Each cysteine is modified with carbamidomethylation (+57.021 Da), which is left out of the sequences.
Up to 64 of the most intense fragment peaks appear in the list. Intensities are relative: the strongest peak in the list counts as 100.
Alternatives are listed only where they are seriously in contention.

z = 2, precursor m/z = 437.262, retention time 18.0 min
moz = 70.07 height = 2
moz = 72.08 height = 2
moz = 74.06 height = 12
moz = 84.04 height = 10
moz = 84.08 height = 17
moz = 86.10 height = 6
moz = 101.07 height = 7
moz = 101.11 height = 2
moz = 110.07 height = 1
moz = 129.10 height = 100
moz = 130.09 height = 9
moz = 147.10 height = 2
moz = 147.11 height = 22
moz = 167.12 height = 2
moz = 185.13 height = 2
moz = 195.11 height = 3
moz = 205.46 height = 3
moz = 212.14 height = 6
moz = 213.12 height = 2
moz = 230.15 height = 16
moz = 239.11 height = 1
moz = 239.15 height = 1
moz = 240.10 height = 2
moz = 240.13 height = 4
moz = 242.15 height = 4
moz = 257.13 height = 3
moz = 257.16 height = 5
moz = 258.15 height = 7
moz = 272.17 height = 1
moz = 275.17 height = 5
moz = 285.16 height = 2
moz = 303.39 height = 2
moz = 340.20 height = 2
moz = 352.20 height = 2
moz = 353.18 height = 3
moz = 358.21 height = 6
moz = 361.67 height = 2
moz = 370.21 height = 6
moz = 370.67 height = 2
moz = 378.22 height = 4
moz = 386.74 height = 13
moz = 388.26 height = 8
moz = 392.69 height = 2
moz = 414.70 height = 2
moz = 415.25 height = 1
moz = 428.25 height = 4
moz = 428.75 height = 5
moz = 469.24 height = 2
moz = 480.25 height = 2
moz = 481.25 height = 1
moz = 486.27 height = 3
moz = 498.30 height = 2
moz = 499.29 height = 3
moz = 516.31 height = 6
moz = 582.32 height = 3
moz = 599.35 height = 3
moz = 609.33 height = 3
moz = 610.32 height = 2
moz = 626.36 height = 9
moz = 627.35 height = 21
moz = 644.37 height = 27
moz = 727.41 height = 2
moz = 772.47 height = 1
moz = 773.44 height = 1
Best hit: TKQQLQK
Est. probability: 0.99
Formula: C37H68N12O12
Calculated mass: 872.5080 Da
Matched intensity: 84%
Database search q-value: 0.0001
From protein: 28S rRNA (cytosine(4447)-C(5))-methyltransferase (NOP2, P46087)
Fragment ions: y1-18 = 129.10, y5 = 644.37, y1 = 147.11, y5-17 = 627.35, imm. K-17 = 84.08, b2 = 230.15, y6^2 = 386.74, a1 = 74.06, imm. Q-17 = 84.04, y1-17 = 130.09, y3 = 388.26, y2-17 = 258.15, imm. Q = 101.07, imm. L/I = 86.10, b3 = 358.21, y4 = 516.31, QQL internal = 370.21, b2-18 = 212.14, precursor-17^2 = 428.75, y2 = 275.17, y2-18 = 257.16, y6-17^2 = 378.22, QL internal = 242.15, precursor-18^2 = 428.25, QQ internal = 257.13, y4-17 = 499.29, b4 = 486.27, b5-17 = 582.32, b5 = 599.35, b3-18 = 340.20, b2-17 = 213.12, b4-17 = 469.24, imm. K = 101.11, b6 = 727.41, y6 = 772.47

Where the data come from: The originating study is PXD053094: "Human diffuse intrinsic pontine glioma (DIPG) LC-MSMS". The material is from Homo sapiens. Recorded for this sample: material: anti-Flag immunoprecipitate from whole-cell lysate; extract: Flag affinity pull-down, SDS-PAGE gel bands. Protein digestion was performed with trypsin. The fragmentation method was HCD, and the measurements were made on Q Exactive HF.